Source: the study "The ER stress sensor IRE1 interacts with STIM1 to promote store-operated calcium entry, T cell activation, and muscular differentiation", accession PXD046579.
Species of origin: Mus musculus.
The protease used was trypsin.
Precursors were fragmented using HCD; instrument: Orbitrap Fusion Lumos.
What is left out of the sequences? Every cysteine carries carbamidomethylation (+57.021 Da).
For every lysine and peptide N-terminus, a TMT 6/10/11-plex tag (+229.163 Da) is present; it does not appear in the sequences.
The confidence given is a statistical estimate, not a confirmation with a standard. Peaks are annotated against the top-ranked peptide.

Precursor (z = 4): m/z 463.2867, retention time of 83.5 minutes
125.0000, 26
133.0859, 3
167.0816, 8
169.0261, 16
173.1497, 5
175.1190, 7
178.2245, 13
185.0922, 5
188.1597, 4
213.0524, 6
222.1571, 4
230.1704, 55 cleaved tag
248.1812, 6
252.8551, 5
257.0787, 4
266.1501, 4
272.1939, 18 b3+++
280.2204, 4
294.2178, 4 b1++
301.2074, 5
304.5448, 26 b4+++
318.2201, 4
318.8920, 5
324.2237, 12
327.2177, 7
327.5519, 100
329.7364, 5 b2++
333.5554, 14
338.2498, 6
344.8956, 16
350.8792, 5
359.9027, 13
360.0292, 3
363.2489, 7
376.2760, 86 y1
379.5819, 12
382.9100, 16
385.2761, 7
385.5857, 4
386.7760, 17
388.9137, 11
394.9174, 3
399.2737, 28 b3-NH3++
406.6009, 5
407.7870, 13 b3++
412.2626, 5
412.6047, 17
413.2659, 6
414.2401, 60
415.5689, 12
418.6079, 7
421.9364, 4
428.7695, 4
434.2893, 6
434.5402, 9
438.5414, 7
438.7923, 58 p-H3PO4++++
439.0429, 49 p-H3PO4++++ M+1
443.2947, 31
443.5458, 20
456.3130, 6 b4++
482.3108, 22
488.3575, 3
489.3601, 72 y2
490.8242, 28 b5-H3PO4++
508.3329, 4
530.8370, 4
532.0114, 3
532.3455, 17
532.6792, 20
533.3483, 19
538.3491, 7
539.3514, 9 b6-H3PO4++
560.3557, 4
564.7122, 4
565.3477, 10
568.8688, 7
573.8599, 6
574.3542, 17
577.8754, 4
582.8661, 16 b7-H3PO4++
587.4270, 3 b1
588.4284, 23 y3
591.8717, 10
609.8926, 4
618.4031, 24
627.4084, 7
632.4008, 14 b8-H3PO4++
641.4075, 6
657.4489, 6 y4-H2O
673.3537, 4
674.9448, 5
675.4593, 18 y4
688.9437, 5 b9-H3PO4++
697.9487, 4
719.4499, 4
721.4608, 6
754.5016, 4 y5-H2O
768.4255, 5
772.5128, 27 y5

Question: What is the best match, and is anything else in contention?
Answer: KARPS(ph)PSVIK (prob. 0.99)

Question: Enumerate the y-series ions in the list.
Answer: y1, y2, y3, y4 and y5.

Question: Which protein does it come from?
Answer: Heterochromatin protein 1-binding protein 3 (Hp1bp3, Q3TEA8), residues 509 to 518.

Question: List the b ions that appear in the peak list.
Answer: b1, b2, b3 and b4.

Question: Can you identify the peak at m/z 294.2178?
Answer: For m/z 294.2178, the assignment is b1++: the first residue (K), charge 2+.